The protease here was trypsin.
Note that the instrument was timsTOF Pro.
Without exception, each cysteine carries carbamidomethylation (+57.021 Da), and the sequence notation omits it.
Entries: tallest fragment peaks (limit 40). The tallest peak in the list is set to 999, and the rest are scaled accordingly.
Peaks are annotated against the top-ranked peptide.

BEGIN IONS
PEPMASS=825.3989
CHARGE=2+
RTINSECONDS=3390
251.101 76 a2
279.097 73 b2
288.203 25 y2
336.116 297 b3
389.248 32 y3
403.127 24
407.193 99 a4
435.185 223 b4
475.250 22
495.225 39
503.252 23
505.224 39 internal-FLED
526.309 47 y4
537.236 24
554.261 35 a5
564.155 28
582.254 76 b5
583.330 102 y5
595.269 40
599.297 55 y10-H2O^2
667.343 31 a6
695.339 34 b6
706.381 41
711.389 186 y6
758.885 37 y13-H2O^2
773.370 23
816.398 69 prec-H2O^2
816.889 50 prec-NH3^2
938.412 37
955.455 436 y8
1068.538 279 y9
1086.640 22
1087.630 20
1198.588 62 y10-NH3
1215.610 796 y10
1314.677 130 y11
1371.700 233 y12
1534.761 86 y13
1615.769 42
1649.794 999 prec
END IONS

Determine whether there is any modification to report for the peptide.
No modification to report.

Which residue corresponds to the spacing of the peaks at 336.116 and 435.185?
Peak-to-peak difference 99.069; matches valine (V), residue mass 99.068.

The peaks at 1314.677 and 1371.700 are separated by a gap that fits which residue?
Gap of 57.023 observed, consistent with residue mass 57.021 for glycine (G).

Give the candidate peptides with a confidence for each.
DYGVFLEDQGHTLR, 99%

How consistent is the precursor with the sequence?
-0.8 ppm, based on a calculated m/z of 825.3995.

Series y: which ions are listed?
y2, y3, y4, y5, y6, y8, y9, y10, y11, y12 and y13.